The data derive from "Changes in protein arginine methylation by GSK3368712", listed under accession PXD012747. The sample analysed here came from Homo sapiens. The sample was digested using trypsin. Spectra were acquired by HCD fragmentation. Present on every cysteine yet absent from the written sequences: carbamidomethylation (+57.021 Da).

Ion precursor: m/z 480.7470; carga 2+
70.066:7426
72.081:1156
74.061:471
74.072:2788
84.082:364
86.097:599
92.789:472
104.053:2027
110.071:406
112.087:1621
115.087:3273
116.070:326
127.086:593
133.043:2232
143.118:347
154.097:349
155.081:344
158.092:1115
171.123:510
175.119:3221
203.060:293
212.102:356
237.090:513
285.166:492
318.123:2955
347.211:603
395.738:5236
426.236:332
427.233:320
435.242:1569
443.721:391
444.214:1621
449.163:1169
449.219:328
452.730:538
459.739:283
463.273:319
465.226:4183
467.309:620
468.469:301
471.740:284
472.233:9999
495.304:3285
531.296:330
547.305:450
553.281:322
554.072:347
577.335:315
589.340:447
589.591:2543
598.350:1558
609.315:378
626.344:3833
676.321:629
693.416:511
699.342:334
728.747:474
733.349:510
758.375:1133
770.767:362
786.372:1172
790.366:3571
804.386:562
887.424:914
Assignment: R[Methyl]GGPLMCR (confidence 0.99)
Chemical formula: C38H69N15O10S2
Precursor error: +0.1 ppm
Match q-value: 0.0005
Matched peaks: {"70.066": "immonium P", "86.097": "immonium L/I", "104.053": "immonium M", "112.087": "immonium R-NH3", "127.086": "int. GP-CO", "133.043": "immonium C(cam)", "155.081": "int. GP", "158.092": "y1-NH3", "175.119": "y1", "212.102": "int. GGP", "285.166": "b3", "318.123": "y2-NH3", "449.163": "y3-NH3", "467.309": "a5", "471.740": "parent-H2O++", "472.233": "parent-NH3++", "495.304": "b5", "598.350": "a6", "609.315": "b6-NH3", "626.344": "b6", "676.321": "y5", "733.349": "y6", "758.375": "a7", "786.372": "b7", "790.366": "y7"}